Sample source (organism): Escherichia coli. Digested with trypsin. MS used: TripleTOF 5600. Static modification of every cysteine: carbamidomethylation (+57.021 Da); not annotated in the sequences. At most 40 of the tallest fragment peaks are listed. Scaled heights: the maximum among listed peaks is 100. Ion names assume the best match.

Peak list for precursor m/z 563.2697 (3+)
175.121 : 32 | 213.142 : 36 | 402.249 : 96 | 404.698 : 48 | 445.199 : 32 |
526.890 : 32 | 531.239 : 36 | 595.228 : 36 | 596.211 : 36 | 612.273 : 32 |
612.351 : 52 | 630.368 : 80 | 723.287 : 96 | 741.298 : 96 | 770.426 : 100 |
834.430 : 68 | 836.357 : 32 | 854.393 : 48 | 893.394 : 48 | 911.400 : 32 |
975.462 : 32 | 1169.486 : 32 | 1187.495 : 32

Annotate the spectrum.
mz,ion
175.121,y(1)
402.249,y(3)
595.228,b(5)-H2O
596.211,b(5)-NH3
612.351,y(5)-H2O
630.368,y(5)
723.287,b(6)-H2O
741.298,b(6)
770.426,y(7)-CH4SO
834.430,y(7)
854.393,b(7)
893.394,b(8)-H2O
911.400,b(8)
1169.486,b(10)-H2O
1187.495,b(10)

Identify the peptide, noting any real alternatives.
EM[Oxidation]AHQQIGM[Oxidation]EVLNR
ID confidence: almost certain, 99%

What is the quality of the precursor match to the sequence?
By calculation the m/z is 563.2679, which means an error of +3.3 ppm.

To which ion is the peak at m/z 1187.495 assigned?
m/z 1187.495 is identified as b(10), representing the first 10 residues (EMAHQQIGME), charge 1+.

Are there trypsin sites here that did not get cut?
The peptide contains none.